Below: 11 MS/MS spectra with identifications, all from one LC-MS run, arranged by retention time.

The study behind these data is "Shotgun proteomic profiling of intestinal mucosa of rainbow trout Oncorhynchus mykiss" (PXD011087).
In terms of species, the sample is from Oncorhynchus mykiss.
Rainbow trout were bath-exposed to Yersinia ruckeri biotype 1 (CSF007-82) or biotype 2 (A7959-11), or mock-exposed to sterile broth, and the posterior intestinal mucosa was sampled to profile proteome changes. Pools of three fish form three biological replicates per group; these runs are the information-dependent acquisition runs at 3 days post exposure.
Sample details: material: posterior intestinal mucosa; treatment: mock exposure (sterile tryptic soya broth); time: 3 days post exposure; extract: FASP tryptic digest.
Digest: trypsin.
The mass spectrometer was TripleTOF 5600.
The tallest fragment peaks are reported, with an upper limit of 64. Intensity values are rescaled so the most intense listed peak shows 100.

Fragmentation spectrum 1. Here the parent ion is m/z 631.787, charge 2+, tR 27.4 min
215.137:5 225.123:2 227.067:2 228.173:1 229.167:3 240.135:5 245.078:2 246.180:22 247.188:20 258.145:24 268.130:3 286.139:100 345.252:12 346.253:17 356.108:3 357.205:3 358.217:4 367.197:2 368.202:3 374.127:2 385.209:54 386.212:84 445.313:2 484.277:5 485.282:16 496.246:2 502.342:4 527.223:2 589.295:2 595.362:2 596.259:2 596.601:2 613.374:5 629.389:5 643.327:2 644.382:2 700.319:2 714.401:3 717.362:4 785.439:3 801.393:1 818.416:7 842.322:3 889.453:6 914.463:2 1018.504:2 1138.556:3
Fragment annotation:
717.362  y5
818.416  y6 +T
889.453  y7 +A
1018.504  y8 +E
245.078  b2 +ED
258.145  y2-NH3
801.393  y6-NH3
227.067  b2-H2O
356.108  b3-H2O
842.322  b7-H2O
Top hit: EDEATQWQQK
Confidence: probable, 90%
Close rivals: none found

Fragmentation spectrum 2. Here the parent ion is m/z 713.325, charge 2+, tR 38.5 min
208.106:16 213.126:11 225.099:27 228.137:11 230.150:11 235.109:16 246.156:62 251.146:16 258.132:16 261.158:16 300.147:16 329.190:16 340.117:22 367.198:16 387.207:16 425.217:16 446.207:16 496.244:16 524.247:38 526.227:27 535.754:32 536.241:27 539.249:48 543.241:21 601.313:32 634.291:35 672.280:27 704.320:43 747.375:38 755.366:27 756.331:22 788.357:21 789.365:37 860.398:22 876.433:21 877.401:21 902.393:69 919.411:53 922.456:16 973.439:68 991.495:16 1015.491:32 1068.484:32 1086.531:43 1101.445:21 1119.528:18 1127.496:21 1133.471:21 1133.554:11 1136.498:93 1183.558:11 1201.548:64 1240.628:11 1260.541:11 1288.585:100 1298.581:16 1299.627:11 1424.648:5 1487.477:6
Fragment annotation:
425.217  y3 +YSR
902.393  y7
1015.491  y8 +I
1086.531  y9 +A
1201.548  y10 +D
1288.585  y11 +S
225.099  b2 +HS
524.247  b5 +DAI
1183.558  y10-H2O
704.320  parent-H2O^2
Top hit: HSDAIFTDNYSR
Confidence: secure, 99%
Close rivals: none found

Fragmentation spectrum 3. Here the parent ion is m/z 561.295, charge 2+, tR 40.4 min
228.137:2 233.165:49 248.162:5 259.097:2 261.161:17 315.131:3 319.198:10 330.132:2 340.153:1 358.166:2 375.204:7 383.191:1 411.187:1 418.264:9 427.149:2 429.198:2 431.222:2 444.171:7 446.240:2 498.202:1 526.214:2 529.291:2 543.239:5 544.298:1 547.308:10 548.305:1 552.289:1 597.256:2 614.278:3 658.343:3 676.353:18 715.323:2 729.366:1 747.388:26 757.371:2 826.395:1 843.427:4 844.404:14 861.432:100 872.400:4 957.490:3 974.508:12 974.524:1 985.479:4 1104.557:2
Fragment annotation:
248.162  y2 +TK
319.198  y3 +A
418.264  y4 +V
547.308  y5 +E
676.353  y6 +E
747.388  y7 +A
861.432  y8 +N
431.222  y8^2
974.508  y9 +L
261.161  b2 +FL
375.204  b3 +N
446.240  b4 +A
529.291  y5-H2O
658.343  y6-H2O
843.427  y8-H2O
844.404  y8-NH3
957.490  y9-NH3
233.165  a2
552.289  parent-H2O^2
315.131  int(NAE)
330.132  int(AEE)
429.198  int(AEEV)
444.171  int(NAEE)
Top hit: FLNAEEVATK
Confidence: secure, 99%
Close rivals: none found

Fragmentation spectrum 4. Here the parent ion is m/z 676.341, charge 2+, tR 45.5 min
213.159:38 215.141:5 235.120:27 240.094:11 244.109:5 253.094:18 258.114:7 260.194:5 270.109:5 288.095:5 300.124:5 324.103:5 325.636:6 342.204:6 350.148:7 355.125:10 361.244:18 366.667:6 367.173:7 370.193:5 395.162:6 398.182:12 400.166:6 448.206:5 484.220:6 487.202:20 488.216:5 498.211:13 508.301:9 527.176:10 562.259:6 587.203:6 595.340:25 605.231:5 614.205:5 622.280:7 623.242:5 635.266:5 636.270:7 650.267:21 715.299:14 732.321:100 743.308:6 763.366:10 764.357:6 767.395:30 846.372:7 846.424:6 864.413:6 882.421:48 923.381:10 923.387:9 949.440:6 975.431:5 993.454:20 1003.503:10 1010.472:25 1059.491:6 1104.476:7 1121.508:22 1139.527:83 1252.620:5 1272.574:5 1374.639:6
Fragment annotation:
260.194  y2 +IK
361.244  y3 +T
595.340  y5 +SF
767.395  y7 +GD
882.421  y8 +D
1010.472  y9 +Q
1139.527  y10 +E
1252.620  y11 +I
213.159  b2 +VI
342.204  b3 +E
864.413  y8-H2O
993.454  y9-NH3
1121.508  y10-H2O
Top hit: VIEQDGDSFTIK
Confidence: secure, 99%
Close rivals: none found

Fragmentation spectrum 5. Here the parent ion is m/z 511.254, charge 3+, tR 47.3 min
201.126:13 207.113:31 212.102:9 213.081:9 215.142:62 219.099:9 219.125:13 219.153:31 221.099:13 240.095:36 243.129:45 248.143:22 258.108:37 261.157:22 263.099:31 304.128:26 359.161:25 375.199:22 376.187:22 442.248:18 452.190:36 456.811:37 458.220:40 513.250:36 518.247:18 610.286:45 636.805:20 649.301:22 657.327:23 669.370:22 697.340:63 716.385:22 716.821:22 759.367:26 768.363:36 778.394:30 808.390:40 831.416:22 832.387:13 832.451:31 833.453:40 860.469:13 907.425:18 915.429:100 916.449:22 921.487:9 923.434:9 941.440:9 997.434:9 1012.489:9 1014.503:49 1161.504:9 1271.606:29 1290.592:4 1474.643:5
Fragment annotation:
261.157  y2 +NK
376.187  y3 +D
513.250  y4 +H
610.286  y5 +P
697.340  y6 +S
768.363  y7 +A
915.429  y8 +F
458.220  y8^2
1014.503  y9 +V
1271.606  b11
359.161  y3-NH3
636.805  y11-NH3^2
215.142  a2
Top hit: IEQFVFASPHDNK
Confidence: secure, 99%
Close rivals: none found

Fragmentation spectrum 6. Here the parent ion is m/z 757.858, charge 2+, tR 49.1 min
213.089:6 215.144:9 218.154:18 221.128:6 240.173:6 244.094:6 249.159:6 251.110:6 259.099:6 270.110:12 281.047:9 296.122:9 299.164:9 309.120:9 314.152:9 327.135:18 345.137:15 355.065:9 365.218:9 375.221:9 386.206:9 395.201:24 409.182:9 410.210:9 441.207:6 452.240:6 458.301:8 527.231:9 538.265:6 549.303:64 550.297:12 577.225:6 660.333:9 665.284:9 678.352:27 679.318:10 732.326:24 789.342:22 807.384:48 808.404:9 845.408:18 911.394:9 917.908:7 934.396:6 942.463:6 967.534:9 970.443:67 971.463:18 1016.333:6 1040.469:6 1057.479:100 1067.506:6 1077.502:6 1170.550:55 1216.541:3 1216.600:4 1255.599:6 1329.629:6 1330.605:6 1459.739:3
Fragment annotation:
218.154  y2 +AK
365.218  y3 +F
549.303  y5 +PS
678.352  y6 +E
807.384  y7 +E
970.443  y8 +Y
1057.479  y9 +S
1170.550  y10 +L
244.094  b3 +GDA
345.137  b4 +T
660.333  y6-H2O
1040.469  y9-NH3
327.135  b4-H2O
Top hit: GDATLSYEEPSFAK
Confidence: secure, 99%
Close rivals: none found

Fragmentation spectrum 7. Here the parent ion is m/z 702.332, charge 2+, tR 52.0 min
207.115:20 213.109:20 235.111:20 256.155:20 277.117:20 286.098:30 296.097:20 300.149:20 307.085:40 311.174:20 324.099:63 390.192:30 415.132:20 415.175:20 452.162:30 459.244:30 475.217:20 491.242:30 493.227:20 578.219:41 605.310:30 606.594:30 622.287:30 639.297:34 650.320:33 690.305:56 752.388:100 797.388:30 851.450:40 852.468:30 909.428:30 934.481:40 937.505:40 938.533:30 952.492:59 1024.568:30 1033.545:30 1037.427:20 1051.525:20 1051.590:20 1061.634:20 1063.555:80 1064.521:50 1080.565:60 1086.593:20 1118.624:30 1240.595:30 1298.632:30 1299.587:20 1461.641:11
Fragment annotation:
605.310  y5
752.388  y6 +F
851.450  y7 +V
952.492  y8 +T
1080.565  y9 +Q
1240.595  y10 +C[Carbamidomethyl]
324.099  b2 +YC[Carbamidomethyl]
452.162  b3 +Q
459.244  y4-NH3
934.481  y8-H2O
Top hit: YC[Carbamidomethyl]QTVFEDTLK
Confidence: secure, 99%
Close rivals: none found

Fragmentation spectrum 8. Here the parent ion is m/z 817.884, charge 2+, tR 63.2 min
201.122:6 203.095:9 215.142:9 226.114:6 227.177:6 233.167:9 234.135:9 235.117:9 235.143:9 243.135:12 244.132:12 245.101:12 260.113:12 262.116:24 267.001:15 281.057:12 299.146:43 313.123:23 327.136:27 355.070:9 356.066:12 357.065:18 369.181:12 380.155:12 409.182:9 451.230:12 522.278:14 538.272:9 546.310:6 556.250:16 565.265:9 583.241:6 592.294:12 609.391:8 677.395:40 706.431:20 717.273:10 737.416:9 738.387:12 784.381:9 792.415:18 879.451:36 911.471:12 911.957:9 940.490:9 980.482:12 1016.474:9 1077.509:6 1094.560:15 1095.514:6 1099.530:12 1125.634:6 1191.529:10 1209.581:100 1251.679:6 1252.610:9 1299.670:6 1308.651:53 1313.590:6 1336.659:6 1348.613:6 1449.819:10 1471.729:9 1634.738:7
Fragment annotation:
451.230  y3 +FER
677.395  y5 +IL
792.415  y6 +D
879.451  y7 +S
1094.560  y9 +NT
1209.581  y10 +D
1308.651  y11 +V
1471.729  y12 +Y
327.136  b2 +YY
546.310  y4-H2O
1077.509  y9-NH3
1313.590  b11-H2O
299.146  a2
Top hit: YYVDNTSDILFER
Confidence: secure, 99%
Close rivals: none found

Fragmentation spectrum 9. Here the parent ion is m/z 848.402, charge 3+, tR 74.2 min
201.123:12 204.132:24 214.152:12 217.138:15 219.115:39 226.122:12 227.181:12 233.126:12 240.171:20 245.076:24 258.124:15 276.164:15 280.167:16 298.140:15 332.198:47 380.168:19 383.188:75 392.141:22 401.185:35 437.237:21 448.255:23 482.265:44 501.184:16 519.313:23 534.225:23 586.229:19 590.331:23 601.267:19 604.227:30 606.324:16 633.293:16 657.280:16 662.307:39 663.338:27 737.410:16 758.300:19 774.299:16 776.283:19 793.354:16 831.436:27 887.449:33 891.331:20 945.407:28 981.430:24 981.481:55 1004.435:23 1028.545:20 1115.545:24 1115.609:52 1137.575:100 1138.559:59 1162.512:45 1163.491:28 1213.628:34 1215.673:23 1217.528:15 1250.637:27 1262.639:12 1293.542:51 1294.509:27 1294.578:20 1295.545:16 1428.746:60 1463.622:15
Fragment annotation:
204.132  y2 +KG
448.255  y4 +MI
590.331  y6 +AA
737.410  y7 +F
981.481  y9 +DE
1137.575  y11 +GV
1250.637  y12 +I
219.115  b2 +AF
332.198  b3 +L
1162.512  b12
1293.542  b13 +M
1463.622  b15 +IG
401.185  b8-NH3^2
1004.435  b20-NH3^2
Top hit: AFLADGDKDGDGMIGVDEFAAMIKG
Confidence: probable, 90%
Close rivals: none found

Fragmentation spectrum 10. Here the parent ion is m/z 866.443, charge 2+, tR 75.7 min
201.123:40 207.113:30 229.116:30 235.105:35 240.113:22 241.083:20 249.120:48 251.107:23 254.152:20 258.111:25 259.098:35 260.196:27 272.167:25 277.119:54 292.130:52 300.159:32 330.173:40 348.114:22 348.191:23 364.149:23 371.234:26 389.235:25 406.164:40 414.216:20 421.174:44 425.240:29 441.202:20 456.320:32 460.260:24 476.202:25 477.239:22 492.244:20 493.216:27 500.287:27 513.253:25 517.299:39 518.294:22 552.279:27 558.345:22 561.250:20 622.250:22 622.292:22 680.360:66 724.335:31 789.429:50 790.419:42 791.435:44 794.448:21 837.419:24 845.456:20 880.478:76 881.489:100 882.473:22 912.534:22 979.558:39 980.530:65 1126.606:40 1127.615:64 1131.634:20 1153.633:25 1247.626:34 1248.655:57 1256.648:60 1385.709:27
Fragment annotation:
260.196  y2 +LK
389.235  y3 +E
517.299  y4 +Q
680.360  y5 +Y
880.478  y7 +SI
979.558  y8 +V
1126.606  y9 +F
201.123  b2 +IS
348.191  b3 +F
477.239  b4 +E
371.234  y3-H2O
Top hit: ISFEEFVSIYQELK
Confidence: secure, 99%
Close rivals: none found

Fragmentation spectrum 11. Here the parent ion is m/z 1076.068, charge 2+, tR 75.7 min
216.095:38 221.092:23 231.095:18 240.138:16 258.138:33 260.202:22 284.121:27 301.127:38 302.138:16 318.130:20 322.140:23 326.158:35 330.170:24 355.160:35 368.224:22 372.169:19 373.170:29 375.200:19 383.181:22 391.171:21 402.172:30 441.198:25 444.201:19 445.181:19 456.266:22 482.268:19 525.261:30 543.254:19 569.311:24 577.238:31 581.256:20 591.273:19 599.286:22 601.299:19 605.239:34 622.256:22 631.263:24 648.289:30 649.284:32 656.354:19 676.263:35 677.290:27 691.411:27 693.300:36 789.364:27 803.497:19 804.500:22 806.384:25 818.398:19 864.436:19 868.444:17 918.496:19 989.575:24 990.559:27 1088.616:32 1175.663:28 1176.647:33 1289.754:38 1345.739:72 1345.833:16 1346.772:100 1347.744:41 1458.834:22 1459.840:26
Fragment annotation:
803.497  y7
1088.616  y10 +VAD
1175.663  y11 +S
1345.739  y13 +GL
1458.834  y14 +I
221.092  b2 +GY
322.140  b3 +T
622.256  b5 +NW
693.300  b6 +A
806.384  b7 +I
605.239  b5-NH3
676.263  b6-NH3
789.364  b7-NH3
318.130  int(TES)
372.169  int(NWA)
373.170  int(SVAD)
1459.840  y14 13C
Top hit: GYTNWAIGLSVADLTESIIK
Confidence: probable, 90%
Close rivals: none found